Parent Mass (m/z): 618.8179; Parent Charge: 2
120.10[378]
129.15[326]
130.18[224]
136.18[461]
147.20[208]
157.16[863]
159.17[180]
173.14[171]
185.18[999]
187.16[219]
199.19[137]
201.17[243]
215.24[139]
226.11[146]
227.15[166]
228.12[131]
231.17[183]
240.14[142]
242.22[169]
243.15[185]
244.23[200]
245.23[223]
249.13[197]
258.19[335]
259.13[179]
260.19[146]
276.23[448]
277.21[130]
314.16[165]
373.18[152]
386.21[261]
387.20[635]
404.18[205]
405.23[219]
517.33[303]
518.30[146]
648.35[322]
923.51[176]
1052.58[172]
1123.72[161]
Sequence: IAEFQMIQEK
Confidence: 99%
Other contenders: nothing close
Mods: none | Monoisotopic mass: 1235.6220 Da | Matched intensity: 57% | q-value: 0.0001 | Protein match: Isovaleryl-CoA dehydrogenase, mitochondrial (LOC408288, A0A7M7GTY4) | Order taken from the database: F4-Q5
Fragment ions: [(185.18, "b2"), (157.16, "a2"), (387.20, "y3-NH3"), (276.23, "y2"), (120.10, "imm. F"), (258.19, "y2-H2O"), (129.15, "y1-H2O"), (648.35, "y5"), (517.33, "y4"), (386.21, "y3-H2O"), (147.20, "y1"), (404.18, "y3"), (923.51, "y7"), (1052.58, "y8"), (314.16, "b3"), (1123.72, "y9")]

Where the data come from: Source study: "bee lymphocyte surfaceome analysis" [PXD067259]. The sample originates from Apis mellifera. Conditions of this sample: material: hemocytes; extract: cell-surface tryptic shaving peptides. The proteins had been digested by trypsin. The mass spectrometer used was Orbitrap Exploris 240, with HCD as the fragmentation method. Fragment masses are of low resolution, good to about 0.5 m/z.